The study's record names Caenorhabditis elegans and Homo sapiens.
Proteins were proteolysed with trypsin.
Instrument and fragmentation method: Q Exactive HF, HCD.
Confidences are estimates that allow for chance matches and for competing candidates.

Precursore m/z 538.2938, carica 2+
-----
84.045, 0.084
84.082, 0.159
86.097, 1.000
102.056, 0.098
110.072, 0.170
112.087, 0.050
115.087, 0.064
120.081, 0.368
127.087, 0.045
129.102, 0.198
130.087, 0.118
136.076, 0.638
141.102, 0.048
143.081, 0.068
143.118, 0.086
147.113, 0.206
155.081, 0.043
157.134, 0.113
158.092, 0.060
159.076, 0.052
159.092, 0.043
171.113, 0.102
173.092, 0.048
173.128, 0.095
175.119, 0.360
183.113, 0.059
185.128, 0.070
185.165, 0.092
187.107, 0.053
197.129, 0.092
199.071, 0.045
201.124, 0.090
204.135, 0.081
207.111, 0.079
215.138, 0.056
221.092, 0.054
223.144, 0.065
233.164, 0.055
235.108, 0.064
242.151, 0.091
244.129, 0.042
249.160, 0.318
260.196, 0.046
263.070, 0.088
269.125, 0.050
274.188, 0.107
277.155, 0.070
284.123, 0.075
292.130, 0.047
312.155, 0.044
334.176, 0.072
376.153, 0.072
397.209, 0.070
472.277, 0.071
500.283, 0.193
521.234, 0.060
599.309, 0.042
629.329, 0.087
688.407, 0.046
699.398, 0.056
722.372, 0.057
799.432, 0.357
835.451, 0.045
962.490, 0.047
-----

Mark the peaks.
84.045 imm. E-H2O
86.097 imm. L/I
102.056 imm. E
112.087 imm. R-NH3
136.076 imm. Y
143.118 int(GI-CO)
158.092 y_1-NH3+
171.113 int(GI)
175.119 y_1+
221.092 int(YG)
249.160 a_2+
274.188 y_2+
277.155 b_2+
334.176 b_3+
397.209 int(GIEP)
500.283 y_4+
629.329 y_5+
799.432 y_7+
962.490 y_8+

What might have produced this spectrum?
LYGIEPEVR (very high, 99%)

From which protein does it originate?
Galactokinase (tag-96, O01969, Caenorhabditis elegans), residues 14 to 22.

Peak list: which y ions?
y1, y2, y4, y5, y7 and y8.

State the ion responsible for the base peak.
The ion imm. L/I gives the peak at m/z 86.097; it corresponds to the immonium ion of leucine or isoleucine.